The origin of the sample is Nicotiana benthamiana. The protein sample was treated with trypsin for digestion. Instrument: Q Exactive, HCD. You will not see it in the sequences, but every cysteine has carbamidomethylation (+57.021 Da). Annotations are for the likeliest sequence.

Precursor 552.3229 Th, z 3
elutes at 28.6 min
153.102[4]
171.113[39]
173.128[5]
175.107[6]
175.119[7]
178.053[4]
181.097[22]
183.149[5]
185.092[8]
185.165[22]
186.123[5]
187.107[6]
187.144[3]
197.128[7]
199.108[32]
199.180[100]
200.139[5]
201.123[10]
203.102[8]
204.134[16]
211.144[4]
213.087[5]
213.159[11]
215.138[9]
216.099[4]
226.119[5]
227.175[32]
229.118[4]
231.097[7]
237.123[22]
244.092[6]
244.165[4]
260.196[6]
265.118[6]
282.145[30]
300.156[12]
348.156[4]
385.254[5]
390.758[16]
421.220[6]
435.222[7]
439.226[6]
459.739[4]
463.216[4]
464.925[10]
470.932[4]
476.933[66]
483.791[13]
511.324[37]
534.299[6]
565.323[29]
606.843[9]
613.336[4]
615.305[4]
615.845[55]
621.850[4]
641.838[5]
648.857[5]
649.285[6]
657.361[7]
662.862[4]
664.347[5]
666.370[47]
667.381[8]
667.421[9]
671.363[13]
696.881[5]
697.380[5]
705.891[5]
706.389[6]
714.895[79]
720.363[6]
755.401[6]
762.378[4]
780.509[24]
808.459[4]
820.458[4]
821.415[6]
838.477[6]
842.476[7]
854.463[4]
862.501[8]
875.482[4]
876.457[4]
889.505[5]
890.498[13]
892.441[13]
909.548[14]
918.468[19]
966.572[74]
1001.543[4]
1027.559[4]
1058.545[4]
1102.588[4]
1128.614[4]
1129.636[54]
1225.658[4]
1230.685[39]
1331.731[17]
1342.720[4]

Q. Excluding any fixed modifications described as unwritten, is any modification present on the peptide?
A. No, none.

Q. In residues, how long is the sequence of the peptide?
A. It has 15 residues.

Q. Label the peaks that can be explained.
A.
internal-LG 171.113
internal-TT-28 175.107
internal-PT-18 181.097
internal-LP-28 183.149
internal-TT-18 185.092
y2-18 186.123
y2-17 187.107
internal-PT 199.108
a2 199.180
internal-TT 203.102
y2 204.134
internal-LP 211.144
b2 227.175
internal-TY-28 237.123
internal-TY 265.118
internal-PTT-18 282.145
internal-PTT 300.156
y7(2+) 390.758
internal-PTTY 463.216
y13(3+) 476.933
y9(2+) 483.791
y5 511.324
y10(2+) 565.323
y11-18(2+) 606.843
y11(2+) 615.845
internal-PTTYGE 649.285
y12-18(2+) 657.361
y12(2+) 666.370
y6 667.421
y13-18(2+) 705.891
y13-17(2+) 706.389
y13(2+) 714.895
y7 780.509
y8 909.548
y9 966.572
y10 1129.636
y11 1230.685
y12 1331.731

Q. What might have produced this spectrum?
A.
1) ILPTTYGELRPPLGK (prob. 99%)